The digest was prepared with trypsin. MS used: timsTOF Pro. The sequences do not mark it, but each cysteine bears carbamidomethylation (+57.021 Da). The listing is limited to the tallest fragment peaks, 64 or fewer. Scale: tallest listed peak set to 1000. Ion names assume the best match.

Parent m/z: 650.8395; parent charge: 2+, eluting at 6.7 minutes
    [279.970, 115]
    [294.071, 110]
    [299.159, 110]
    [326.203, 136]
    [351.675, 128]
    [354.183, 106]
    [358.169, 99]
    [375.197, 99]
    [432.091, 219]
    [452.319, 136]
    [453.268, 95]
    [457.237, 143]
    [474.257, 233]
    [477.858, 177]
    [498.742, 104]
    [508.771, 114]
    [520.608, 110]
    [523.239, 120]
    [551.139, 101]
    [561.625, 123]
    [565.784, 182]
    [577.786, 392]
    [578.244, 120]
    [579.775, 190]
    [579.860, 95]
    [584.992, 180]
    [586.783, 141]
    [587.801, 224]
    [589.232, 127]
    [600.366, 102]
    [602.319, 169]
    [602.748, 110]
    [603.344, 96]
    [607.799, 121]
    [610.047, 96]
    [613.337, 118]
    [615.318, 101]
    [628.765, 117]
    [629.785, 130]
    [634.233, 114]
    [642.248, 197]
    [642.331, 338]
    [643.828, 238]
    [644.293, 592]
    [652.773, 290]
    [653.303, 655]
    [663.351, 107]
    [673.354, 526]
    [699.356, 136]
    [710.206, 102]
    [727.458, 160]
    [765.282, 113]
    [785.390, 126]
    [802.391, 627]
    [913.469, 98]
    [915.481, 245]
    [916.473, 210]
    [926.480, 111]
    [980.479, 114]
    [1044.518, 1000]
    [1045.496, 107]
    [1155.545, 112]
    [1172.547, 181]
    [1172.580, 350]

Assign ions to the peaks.
mz,ion
375.197,y3
474.257,y4
602.319,y5
673.354,y6
802.391,y7
915.481,y8
1044.518,y9
1172.580,y10
586.783,y10++
699.356,b6
926.480,b8
358.169,y3-NH3
457.237,y4-NH3
1155.545,y10-NH3
577.786,y10-H2O++
980.479,b9-NH3
642.331,parent-NH3++

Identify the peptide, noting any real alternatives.
KQELEAQVAER
Confidence: very high
Other candidates: none close